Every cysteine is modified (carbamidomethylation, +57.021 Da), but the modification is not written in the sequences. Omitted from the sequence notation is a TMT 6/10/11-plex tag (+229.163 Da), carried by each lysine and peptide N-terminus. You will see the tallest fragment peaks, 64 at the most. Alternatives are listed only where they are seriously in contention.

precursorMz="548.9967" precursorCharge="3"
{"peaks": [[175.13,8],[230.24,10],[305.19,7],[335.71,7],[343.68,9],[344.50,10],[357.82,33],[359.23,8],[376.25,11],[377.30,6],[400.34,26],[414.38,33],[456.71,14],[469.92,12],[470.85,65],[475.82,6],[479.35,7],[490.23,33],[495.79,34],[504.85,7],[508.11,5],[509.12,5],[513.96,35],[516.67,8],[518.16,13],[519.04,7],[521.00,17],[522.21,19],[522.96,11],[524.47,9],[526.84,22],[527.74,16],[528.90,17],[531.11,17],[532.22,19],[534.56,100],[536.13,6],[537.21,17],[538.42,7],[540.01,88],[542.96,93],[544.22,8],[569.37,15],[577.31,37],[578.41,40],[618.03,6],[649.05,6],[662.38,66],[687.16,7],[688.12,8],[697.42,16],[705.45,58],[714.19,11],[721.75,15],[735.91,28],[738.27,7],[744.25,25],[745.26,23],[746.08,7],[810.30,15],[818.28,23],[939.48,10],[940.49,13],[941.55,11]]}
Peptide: RVTQILQSPAFR (0.99)
Mods: only the fixed ones | Formula: C71[13C]4H126N21[15N]O19 | Explained intensity: 51% | Bonds covered: 7 of 11 | From protein: Gamma-adducin (Add3, Q9QYB5) | Residues: 57-68 | Taxon: Mus musculus | Observed mass: 1643.968 Da | Order not fixed by the main ion series: R1-Q4, P9-A10
Ions assigned:
* 175.13 = y1
* 305.19 = y2-NH3
* 357.82 = b4 2+
* 376.25 = y3-NH3
* 414.38 = b5 2+
* 470.85 = b6 2+
* 490.23 = y4
* 534.56 = b7 2+
* 542.96 = precursor-H2O 3+
* 569.37 = b3-NH3 or b8-H2O 2+
* 577.31 = y5
* 578.41 = b8 2+
* 618.03 = b9-H2O 2+
* 662.38 = b10 2+
* 697.42 = b4-NH3
* 705.45 = y6
* 735.91 = b11 2+
* 818.28 = y7
* 940.49 = b6

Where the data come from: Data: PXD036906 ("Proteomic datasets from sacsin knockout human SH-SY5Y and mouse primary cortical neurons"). This one is from Mus musculus. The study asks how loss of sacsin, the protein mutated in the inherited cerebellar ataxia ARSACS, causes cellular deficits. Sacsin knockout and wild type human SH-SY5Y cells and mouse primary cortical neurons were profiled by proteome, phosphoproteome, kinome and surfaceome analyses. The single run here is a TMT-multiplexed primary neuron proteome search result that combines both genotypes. Protease for the digest: trypsin. For these spectra the fragmentation method was CID. Expect fragment mass errors of up to 0.5 m/z.